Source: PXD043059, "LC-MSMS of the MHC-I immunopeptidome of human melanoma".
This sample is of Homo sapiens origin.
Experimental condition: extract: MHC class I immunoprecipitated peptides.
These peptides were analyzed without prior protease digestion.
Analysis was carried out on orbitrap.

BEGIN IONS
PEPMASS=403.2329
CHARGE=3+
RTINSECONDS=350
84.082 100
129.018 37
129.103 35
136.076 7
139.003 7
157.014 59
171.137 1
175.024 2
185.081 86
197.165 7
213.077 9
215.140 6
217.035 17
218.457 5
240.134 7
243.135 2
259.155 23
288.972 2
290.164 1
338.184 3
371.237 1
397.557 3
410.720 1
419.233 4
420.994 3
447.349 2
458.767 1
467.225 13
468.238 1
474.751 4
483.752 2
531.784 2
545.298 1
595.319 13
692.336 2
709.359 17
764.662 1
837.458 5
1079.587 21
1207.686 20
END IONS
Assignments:
338.184,y2 +RY
467.225,y3 +E
595.319,y4 +K
709.359,y5 +N
837.458,y6 +K
419.233,y6²⁺
483.752,y7²⁺ +E
1079.587,y8 +L
371.237,b6²⁺
692.336,y5-NH3
410.720,y6-NH3²⁺
474.751,y7-H2O²⁺
531.784,y8-NH3²⁺
397.557,parent-NH3³⁺
1207.686,parent
84.082,K-NH3 immonium
136.076,Y immonium
Matches:
1) KLEKNKERY - 0.99
Chemical formula: C53H90N16O16; Monoisotopic mass: 1206.6721 Da; Error: +4.0 ppm; Explained intensity: 41%; Cleavages seen: 7 of 8; Protein: MAP7 domain-containing protein 1 (MAP7D1, Q3KQU3); Protein positions: 203-211; Observed mass: 1206.677 Da; Residues the ladder does not order: R8-Y9